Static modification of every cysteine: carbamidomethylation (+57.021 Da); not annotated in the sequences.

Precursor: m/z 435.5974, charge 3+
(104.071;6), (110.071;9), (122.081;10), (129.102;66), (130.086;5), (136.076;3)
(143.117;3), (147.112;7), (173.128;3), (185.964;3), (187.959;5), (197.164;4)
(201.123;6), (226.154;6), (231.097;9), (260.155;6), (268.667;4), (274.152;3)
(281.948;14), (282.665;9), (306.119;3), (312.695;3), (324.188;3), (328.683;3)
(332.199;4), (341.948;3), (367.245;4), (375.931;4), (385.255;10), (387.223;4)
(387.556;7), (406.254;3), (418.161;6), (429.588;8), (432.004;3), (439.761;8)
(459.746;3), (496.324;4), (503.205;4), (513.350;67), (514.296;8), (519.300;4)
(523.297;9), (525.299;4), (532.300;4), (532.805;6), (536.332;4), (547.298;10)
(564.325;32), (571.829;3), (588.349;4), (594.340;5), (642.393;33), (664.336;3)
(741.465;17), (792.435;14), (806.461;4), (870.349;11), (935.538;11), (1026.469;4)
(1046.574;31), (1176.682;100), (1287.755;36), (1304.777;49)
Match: KLQGHVEPLRK (prob. 0.99)
Modifications: none
Calculated monoisotopic mass: 1303.7725 Da
From protein: E3 ubiquitin-protein ligase TRIM41 (TRIM41, Q8WV44)
Residues: 273-283
Organism: Homo sapiens
Interpreted peaks: 110.07 imm(H), 129.10 y1-H2O, 130.09 y1-NH3, 147.11 y1, 274.15 b5-NH3^2, 282.67 b5^2, 312.70 y5-H2O^2, 332.20 b6^2, 367.25 internal-PLR, 439.76 y7^2, 496.32 y4-NH3, 513.35 y4, 523.30 y9-H2O^2, 532.30 y9^2, 536.33 a5, 547.30 b5-NH3, 564.33 b5, 642.39 y5, 741.47 y6, 792.44 b7, 935.54 y8, 1046.57 y9-NH3, 1176.68 y10, 1304.78 parent

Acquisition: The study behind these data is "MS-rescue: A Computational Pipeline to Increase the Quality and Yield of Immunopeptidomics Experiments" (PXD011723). Sample source (organism): Homo sapiens. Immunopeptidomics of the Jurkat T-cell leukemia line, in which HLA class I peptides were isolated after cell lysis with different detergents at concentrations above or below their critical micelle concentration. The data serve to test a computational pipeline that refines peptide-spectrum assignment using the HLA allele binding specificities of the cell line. Measurement was carried out with no protease digestion. Instrument used: Orbitrap Fusion Lumos.